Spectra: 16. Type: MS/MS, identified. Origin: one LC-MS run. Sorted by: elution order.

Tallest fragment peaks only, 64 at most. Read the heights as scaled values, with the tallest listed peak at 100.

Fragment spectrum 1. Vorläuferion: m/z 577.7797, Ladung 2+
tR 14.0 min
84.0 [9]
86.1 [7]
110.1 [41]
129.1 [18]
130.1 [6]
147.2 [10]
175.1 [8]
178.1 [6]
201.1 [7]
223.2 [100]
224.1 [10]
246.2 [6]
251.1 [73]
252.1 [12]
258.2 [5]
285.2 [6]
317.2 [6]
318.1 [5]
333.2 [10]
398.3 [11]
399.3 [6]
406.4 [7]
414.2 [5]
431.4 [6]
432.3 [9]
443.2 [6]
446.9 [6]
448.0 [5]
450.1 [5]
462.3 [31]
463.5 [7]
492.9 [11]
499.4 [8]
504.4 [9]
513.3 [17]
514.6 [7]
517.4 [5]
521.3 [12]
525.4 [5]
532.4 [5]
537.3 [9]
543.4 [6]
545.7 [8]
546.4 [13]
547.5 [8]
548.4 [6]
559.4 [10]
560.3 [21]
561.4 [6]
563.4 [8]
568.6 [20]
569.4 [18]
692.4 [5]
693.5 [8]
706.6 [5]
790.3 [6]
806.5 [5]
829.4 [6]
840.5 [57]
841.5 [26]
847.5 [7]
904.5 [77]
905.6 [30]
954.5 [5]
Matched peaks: 147.2 y1 +K, 462.3 y4 +PAM[+15.9949], 563.4 y5 +T, 692.4 y6 +E, 904.5 y8 +PD, 251.1 b2 +HI, 693.5 b6, 129.1 y1-H2O, 546.4 y5-NH3, 223.2 a2, 568.6 prec-H2O++, 86.1 imm L/I, 463.5 y4 13C, 905.6 y8 13C
Putative IDs:
  HIPDETPAM[+15.9949]K (confidence 0.99)

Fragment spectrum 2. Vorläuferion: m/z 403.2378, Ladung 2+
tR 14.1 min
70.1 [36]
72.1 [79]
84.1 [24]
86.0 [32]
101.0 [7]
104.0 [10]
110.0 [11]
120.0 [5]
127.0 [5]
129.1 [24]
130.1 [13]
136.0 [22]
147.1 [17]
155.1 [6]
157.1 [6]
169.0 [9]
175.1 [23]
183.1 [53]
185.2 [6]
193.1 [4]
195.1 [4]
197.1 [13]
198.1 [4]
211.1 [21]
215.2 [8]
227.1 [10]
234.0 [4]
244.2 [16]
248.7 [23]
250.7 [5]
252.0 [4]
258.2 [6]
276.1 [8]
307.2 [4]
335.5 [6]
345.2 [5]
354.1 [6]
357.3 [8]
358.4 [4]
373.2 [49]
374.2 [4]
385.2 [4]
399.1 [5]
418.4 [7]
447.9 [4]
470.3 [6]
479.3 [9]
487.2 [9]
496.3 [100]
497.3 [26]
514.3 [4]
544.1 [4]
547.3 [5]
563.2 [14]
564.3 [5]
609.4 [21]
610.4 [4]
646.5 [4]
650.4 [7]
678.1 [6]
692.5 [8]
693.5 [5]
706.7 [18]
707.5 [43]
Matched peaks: 175.1 y1 +R, 496.3 y4 +PSH, 248.7 y4++, 609.4 y5 +L, 706.7 y6 +P, 197.1 b2 +VP, 157.1 y1-H2O, 479.3 y4-NH3, 169.0 a2, 70.1 imm P, 86.0 imm L/I, 110.0 imm H, 497.3 y4 13C, 610.4 y5 13C
Putative IDs:
  VPLPSHR (confidence 0.95)

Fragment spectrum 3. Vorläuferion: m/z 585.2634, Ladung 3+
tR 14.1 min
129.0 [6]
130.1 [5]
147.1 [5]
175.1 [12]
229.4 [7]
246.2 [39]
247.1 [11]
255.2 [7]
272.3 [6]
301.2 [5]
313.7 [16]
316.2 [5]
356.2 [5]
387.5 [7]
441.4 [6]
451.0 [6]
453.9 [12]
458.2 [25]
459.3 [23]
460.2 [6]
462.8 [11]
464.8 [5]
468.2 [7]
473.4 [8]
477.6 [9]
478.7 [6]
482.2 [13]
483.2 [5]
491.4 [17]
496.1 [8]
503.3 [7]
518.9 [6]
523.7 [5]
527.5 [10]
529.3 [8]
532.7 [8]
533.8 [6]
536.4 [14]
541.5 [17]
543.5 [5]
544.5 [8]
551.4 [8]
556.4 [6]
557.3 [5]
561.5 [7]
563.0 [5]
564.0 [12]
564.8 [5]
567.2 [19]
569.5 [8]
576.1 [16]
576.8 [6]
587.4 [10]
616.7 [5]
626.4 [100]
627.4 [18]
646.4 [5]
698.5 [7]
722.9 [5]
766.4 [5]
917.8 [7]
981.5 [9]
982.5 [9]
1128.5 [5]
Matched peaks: 175.1 y1 +R, 246.2 y2 +A, 458.2 y4 +PD, 529.3 y5 +A, 626.4 y6 +P, 313.7 y6++, 698.5 y15++, 496.1 b5, 766.4 b9, 462.8 b11++ +TG, 981.5 b12 +G, 491.4 b12++, 1128.5 b13 +M[+15.9949], 453.9 b11-H2O++, 482.2 b12-H2O++, 567.2 a6, 627.4 y6 13C
Putative IDs:
  GPM[+15.9949]GHVGGGTGGM[+15.9949]PAPDAR (confidence 0.99)

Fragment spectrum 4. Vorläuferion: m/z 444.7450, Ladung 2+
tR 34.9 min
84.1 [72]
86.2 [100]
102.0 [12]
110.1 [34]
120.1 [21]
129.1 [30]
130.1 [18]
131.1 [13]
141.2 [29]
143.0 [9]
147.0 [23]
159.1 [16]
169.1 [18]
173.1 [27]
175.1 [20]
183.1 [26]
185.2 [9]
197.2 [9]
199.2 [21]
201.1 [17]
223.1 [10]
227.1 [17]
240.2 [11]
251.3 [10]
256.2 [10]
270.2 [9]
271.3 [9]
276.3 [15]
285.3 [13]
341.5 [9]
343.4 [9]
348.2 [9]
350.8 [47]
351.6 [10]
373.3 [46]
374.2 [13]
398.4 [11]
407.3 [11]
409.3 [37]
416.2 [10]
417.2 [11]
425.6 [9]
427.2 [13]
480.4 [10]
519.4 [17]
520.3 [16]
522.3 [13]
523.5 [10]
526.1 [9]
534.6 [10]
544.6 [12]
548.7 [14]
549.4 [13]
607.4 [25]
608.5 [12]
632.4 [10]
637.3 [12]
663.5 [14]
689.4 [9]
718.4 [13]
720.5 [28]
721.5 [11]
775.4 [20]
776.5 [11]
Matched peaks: 147.0 y1 +K, 276.3 y2 +E, 373.3 y3 +P, 520.3 y4 +F, 607.4 y5 +S, 720.5 y6 +L, 409.3 y7++ +P, 169.1 b2 +AP, 141.2 a2, 86.2 imm L/I, 120.1 imm F, 374.2 y3 13C, 608.5 y5 13C, 721.5 y6 13C
Putative IDs:
  APLSFPEK (confidence 0.99)

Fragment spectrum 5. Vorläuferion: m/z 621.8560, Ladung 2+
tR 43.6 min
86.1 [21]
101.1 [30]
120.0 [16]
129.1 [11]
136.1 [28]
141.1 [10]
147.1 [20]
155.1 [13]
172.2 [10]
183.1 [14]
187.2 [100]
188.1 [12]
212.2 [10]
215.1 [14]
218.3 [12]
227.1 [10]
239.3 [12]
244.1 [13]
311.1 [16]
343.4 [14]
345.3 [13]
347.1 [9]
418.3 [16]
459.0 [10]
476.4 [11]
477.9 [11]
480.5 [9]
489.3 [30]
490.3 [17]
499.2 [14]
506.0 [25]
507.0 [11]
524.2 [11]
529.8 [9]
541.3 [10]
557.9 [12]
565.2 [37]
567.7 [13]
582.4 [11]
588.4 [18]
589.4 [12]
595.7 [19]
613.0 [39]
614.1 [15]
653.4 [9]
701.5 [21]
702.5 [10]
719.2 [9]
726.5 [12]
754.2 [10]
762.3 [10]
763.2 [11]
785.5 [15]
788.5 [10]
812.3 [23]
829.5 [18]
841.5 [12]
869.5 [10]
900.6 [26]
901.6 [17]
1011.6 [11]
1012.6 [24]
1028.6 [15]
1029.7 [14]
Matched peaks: 147.1 y1 +K, 218.3 y2 +A, 347.1 y3 +E, 418.3 y4 +A, 489.3 y5 +A, 588.4 y6 +V, 701.5 y7 +L, 829.5 y8 +Q, 900.6 y9 +A, 1028.6 y10 +Q, 215.1 b2 +TL, 1011.6 y10-NH3, 524.2 b5-H2O, 187.2 a2, 726.5 a7, 613.0 prec-H2O++, 86.1 imm L/I, 702.5 y7 13C, 901.6 y9 13C
Putative IDs:
  TLQAQLVAAEAK (confidence 0.99)

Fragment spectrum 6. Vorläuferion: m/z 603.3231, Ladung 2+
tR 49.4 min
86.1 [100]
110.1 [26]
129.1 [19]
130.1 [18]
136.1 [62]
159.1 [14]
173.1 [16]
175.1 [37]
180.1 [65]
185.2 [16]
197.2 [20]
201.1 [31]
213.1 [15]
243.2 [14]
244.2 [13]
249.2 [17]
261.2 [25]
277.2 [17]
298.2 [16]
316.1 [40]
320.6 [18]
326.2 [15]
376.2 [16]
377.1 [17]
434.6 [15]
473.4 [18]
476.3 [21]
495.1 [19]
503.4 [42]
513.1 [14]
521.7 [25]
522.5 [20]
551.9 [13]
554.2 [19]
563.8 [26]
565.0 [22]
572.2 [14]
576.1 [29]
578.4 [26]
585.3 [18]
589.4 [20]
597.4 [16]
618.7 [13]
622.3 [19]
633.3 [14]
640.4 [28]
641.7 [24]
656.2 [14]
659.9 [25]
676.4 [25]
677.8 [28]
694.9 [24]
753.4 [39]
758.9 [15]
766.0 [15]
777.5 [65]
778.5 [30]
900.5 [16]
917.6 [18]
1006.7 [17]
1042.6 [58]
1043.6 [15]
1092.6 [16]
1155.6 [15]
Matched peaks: 175.1 y1 +R, 476.3 y4 +TEA, 589.4 y5 +L, 676.4 y6 +S, 777.5 y7 +T, 503.4 y9++ +DI, 1092.6 y10 +S, 201.1 b2 +LS, 316.1 b3 +D, 298.2 b3-H2O, 173.1 a2, 778.5 y7 13C
Putative IDs:
  LSDITSLTEAR (confidence 0.99)

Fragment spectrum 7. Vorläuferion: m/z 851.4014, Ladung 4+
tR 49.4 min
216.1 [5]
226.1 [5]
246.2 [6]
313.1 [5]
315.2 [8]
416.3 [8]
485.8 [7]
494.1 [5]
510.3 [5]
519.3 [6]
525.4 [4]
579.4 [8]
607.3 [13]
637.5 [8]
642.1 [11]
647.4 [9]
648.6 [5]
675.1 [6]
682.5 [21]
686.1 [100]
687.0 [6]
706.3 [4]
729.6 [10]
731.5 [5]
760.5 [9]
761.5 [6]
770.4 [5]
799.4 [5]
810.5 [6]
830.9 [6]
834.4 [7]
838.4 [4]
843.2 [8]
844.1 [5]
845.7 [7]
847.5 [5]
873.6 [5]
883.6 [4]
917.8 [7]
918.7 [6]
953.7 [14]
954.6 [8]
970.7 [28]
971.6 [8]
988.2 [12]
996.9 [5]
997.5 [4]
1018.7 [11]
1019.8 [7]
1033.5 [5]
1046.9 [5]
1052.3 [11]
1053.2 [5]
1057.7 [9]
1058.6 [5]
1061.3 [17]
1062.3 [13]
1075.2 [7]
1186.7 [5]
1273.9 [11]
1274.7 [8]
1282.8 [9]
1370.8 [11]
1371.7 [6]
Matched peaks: 519.3 y5, 647.4 y6 +Q, 760.5 y7 +L, 873.6 y8 +L, 970.7 y9 +P, 485.8 y9++, 1057.7 y10 +S, 1282.8 y13 +PGA, 642.1 y13++, 216.1 b2 +SQ, 1033.5 b9, 810.5 b15++, 953.7 b19++, 1061.3 b21++ +SQ, 883.6 y19-H2O++, 731.5 b7-H2O, 1052.3 b21-H2O++, 988.2 b20-H2O++ or y21-NH3++, 971.6 y9 13C, 1058.6 y10 13C
Putative IDs:
  SQGGQQYFHGAYSHASGAASQPGASPLLQGGTER (confidence 0.90)

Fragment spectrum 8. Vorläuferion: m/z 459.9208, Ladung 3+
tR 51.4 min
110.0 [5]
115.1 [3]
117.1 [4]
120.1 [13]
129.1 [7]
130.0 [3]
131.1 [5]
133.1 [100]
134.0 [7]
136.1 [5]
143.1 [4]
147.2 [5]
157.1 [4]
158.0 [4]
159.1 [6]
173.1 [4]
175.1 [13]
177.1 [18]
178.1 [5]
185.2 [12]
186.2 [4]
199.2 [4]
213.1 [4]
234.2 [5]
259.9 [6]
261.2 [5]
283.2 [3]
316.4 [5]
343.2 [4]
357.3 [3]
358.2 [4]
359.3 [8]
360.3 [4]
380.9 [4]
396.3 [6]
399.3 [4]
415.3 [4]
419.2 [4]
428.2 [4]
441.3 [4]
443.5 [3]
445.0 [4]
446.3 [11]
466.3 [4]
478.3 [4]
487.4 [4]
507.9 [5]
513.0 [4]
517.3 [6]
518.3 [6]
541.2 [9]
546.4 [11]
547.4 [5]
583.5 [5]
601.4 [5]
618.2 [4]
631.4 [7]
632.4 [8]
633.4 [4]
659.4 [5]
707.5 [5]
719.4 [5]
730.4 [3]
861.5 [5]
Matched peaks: 175.1 y1 +R, 359.3 y3 +AL, 446.3 y4 +S, 517.3 y5 +A, 632.4 y6 +D, 719.4 y7 +S, 399.3 b3 +LRE, 546.4 b4 +F, 659.4 b5 +L, 861.5 b7 +SD, 157.1 y1-H2O, 120.1 imm F, 547.4 b4 13C, 633.4 y6 13C
Putative IDs:
  LREFLSDASALR (confidence 0.99)

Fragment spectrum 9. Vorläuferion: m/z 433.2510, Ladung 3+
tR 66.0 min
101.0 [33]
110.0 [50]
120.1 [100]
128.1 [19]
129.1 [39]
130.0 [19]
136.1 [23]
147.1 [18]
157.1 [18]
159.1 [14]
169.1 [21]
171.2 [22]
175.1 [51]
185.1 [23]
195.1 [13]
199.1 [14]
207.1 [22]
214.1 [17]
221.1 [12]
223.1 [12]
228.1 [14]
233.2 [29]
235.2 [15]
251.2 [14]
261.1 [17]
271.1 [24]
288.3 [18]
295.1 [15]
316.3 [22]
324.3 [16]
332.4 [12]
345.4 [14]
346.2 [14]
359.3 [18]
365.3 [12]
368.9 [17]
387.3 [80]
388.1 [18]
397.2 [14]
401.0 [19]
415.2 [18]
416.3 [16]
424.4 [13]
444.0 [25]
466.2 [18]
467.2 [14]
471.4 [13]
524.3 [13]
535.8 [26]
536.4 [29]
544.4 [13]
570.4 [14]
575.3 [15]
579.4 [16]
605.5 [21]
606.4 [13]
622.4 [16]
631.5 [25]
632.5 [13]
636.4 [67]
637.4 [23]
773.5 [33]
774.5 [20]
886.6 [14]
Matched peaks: 175.1 y1 +R, 466.2 y4 +GSF, 579.4 y5 +L, 636.4 y6 +G, 773.5 y7 +H, 387.3 y7++, 886.6 y8 +L, 444.0 y8++, 129.1 b2 +GA, 228.1 b3 +V, 101.0 a2, 110.0 imm H, 120.1 imm F, 637.4 y6 13C, 774.5 y7 13C
Putative IDs:
  GAVALLHGLGSFR (confidence 0.99)

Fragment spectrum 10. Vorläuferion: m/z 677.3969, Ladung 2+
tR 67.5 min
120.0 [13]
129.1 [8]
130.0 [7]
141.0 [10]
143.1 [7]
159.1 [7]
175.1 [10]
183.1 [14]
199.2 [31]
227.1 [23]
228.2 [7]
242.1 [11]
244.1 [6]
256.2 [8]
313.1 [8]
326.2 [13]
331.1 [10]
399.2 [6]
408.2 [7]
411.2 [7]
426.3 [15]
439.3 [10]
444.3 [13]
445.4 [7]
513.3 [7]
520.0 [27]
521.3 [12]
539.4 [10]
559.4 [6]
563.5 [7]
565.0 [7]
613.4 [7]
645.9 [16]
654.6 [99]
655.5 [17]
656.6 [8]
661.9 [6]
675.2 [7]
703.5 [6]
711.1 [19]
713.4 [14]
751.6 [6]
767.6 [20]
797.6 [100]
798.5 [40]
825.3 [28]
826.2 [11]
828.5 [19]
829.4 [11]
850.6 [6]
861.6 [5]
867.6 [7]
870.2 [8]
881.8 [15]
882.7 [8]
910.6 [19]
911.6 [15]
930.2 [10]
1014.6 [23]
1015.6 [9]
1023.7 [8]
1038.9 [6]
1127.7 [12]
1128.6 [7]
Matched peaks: 175.1 y1 +R, 797.6 y9, 910.6 y10 +L, 1023.7 y11 +L, 331.1 b4, 444.3 b5 +L, 654.6 b7 +LP, 867.6 b10 +AAA, 242.1 b3-H2O, 313.1 b4-H2O, 426.3 b5-H2O, 539.4 b6-H2O, 850.6 b10-NH3, 655.5 b7 13C, 798.5 y9 13C, 911.6 y10 13C
Putative IDs:
  STAALLPAAAAGLAR (confidence 0.90)

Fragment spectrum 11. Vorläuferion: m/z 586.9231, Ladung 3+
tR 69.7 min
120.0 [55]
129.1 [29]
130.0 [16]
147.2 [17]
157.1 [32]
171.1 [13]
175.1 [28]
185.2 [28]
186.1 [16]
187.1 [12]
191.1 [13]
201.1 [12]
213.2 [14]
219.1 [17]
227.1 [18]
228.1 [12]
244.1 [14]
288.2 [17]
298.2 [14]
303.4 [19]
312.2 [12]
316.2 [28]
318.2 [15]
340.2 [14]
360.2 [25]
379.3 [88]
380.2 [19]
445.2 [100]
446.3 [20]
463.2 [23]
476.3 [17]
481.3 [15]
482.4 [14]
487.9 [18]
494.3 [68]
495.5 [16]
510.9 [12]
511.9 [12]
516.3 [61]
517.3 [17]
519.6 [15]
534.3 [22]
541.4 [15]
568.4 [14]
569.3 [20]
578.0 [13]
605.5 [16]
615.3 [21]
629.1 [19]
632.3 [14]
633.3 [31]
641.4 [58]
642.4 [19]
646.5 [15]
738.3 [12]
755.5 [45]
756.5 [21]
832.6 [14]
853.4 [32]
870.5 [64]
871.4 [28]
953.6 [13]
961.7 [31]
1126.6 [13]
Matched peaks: 175.1 y1 +R, 379.3 y3 +GF, 494.3 y4 +D, 641.4 y5 +F, 755.5 y6 +N, 870.5 y7 +D, 1126.6 y10 +AGQ, 316.2 b2 +EW, 463.2 b3 +M[+15.9949], 534.3 b4 +A, 157.1 y1-H2O, 476.3 y4-H2O, 853.4 y7-NH3, 298.2 b2-H2O, 516.3 b4-H2O, 615.3 b5-H2O, 288.2 a2, 445.2 b8++ or b3-H2O, 633.3 b5 or b11++, 120.0 imm F, 380.2 y3 13C, 495.5 y4 13C, 517.3 b4-H2O 13C, 642.4 y5 13C, 756.5 y6 13C
Putative IDs:
  EWM[+15.9949]AVAGQDNFDGFR (confidence 0.99)

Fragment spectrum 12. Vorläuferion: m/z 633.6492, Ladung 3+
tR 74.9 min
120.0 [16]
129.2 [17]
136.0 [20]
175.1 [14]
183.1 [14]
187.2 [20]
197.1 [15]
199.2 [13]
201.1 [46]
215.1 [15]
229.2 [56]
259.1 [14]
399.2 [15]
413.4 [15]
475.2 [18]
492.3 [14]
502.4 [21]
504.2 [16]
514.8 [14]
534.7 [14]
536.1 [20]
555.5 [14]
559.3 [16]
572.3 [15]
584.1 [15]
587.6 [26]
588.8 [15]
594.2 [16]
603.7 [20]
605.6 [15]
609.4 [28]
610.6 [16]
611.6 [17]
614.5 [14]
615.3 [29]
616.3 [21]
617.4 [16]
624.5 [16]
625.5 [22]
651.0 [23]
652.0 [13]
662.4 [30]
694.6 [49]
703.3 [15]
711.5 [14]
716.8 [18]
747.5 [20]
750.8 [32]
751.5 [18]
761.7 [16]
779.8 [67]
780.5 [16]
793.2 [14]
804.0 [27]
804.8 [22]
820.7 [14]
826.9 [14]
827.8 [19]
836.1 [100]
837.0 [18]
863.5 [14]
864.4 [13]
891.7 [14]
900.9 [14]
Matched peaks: 175.1 y1 +R, 609.4 y4 +FWT, 651.0 y10++, 694.6 y11++ +S, 750.8 y12++ +L, 779.8 y13++ +G, 836.1 y14++ +L, 229.2 b2 +VE, 399.2 b4 +LG, 259.1 y2-NH3, 201.1 a2, 120.0 imm F
Putative IDs:
  VELGLSTEDAM[+15.9949]KFWTR (confidence 0.99)

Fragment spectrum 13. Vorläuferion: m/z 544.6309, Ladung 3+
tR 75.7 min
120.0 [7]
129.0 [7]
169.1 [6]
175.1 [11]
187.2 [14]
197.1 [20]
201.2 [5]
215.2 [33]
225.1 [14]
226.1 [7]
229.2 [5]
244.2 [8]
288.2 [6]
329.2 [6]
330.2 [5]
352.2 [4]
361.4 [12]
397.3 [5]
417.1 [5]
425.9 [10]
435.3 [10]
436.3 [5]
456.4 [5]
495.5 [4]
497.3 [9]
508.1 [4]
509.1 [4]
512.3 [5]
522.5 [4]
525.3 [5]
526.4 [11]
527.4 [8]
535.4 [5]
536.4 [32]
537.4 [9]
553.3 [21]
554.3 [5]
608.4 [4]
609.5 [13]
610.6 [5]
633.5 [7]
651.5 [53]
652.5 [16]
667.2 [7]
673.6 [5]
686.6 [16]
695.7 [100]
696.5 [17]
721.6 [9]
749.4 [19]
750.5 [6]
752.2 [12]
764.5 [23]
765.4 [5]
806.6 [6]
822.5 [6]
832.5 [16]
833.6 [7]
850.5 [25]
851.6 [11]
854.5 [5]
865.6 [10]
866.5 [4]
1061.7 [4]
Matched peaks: 175.1 y1 +R, 288.2 y2 +L, 536.4 y4 +TF, 651.5 y5 +D, 764.5 y6 +L, 865.6 y7 +T, 1061.7 y9 +PV, 609.5 y10++ +R, 667.2 y11++ +D, 695.7 y12++ +G, 752.2 y13++ +L, 633.5 y5-H2O, 686.6 y12-H2O++, 397.3 b4-H2O, 553.3 b5-H2O, 749.4 b7-H2O, 850.5 b8-H2O, 425.9 b8-H2O++, 215.2 a2, 537.4 y4 13C, 652.5 y5 13C, 765.4 y6 13C, 851.6 b8-H2O 13C, 866.5 y7 13C
Putative IDs:
  ELGDRPVTLDTFLR (confidence 0.99)

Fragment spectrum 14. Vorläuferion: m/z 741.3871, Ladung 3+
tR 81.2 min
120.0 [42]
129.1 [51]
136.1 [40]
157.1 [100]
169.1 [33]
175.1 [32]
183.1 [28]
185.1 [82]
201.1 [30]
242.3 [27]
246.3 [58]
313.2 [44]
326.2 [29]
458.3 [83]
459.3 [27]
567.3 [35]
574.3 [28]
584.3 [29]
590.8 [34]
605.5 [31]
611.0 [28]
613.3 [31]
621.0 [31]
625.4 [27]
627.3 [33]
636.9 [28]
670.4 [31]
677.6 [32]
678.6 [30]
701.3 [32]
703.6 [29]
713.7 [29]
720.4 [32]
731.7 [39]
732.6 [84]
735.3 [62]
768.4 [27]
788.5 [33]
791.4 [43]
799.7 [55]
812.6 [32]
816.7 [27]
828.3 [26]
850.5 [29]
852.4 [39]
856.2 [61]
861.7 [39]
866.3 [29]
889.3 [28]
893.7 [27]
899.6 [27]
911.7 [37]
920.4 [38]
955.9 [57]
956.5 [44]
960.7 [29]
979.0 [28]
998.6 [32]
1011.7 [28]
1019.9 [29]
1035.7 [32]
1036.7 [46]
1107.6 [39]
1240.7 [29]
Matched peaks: 246.3 y2 +VK, 458.3 y4 +PD, 899.6 y8, 1036.7 y9 +H, 1107.6 y10 +A, 677.6 y12++ +FV, 735.3 y13++ +D, 799.7 y14++ +E, 856.2 y15++ +L, 920.4 y16++ +Q, 955.9 y17++ +A, 1019.9 y18++ +Q, 185.1 b2 +AL, 313.2 b3 +Q, 625.4 b6 +AQL, 791.4 b14++, 129.1 y1-H2O, 852.4 b8-NH3, 120.0 imm F, 459.3 y4 13C
Putative IDs:
  ALQAQLEDFVAHEQALPDVK (confidence 0.99)

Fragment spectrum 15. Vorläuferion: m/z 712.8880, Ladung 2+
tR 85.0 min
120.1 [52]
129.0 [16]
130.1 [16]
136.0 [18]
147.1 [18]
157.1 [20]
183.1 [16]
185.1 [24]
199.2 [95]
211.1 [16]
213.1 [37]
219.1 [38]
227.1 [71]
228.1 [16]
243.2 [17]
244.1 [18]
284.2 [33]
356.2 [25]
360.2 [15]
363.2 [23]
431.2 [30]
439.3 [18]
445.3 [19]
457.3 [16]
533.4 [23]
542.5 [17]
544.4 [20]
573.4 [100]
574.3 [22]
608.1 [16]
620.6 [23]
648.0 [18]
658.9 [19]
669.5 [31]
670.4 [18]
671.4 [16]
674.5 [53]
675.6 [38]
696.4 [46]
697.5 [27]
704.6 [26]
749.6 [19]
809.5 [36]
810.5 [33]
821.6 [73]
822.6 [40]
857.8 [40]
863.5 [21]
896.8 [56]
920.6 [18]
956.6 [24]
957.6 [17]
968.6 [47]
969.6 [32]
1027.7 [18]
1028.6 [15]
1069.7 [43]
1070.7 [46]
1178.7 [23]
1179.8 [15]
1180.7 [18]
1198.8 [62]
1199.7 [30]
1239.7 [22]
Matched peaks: 147.1 y1 +K, 363.2 y3 +SE, 573.4 y5 +PL, 674.5 y6 +T, 821.6 y7 +F, 968.6 y8 +F, 1069.7 y9 +T, 1198.8 y10 +E, 227.1 b2 +LL, 356.2 b3 +E, 457.3 b4 +T, 439.3 b4-H2O, 199.2 a2, 120.1 imm F, 574.3 y5 13C, 822.6 y7 13C, 969.6 y8 13C, 1199.7 y10 13C
Putative IDs:
  LLETFFTPLSEK (confidence 0.99)

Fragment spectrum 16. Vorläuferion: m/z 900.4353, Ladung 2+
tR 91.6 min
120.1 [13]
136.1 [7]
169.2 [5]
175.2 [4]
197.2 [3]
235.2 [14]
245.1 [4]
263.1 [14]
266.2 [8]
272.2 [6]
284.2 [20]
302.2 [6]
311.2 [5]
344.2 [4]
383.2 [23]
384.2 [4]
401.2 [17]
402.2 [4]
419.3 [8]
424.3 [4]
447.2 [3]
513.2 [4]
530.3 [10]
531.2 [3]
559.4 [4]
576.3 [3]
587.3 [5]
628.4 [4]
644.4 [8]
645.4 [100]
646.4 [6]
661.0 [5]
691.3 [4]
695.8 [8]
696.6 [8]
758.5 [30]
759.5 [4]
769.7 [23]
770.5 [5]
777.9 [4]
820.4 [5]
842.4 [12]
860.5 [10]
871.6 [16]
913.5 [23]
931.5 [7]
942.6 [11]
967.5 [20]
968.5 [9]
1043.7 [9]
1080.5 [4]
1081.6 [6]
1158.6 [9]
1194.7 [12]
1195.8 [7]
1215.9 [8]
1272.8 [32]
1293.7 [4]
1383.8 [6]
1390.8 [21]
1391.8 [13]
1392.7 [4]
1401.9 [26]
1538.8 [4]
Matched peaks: 175.2 y1 +R, 447.2 y4 +SGQ, 576.3 y5 +E, 691.3 y6 +D, 820.4 y7 +E, 967.5 y8 +F, 1080.5 y9 +L, 1194.7 y10 +N, 1293.7 y11 +V, 1390.8 y12 +P, 769.7 y13++ +F, 263.1 b2 +YV, 559.4 y5-NH3, 245.1 b2-H2O, 235.2 a2, 1081.6 a9, 120.1 imm F, 968.5 y8 13C, 1195.8 y10 13C, 1391.8 y12 13C
Putative IDs:
  YVFPVNLFEDESGQR (confidence 0.99)

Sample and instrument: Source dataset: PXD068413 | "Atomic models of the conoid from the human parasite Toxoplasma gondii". The sample is from Toxoplasma gondii. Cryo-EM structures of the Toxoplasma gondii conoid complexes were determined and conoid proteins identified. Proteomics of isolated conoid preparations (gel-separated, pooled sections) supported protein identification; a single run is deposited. Protein cleavage by trypsin. Data acquired on Orbitrap Eclipse. The fragment scans are low resolution (about ±0.5 m/z).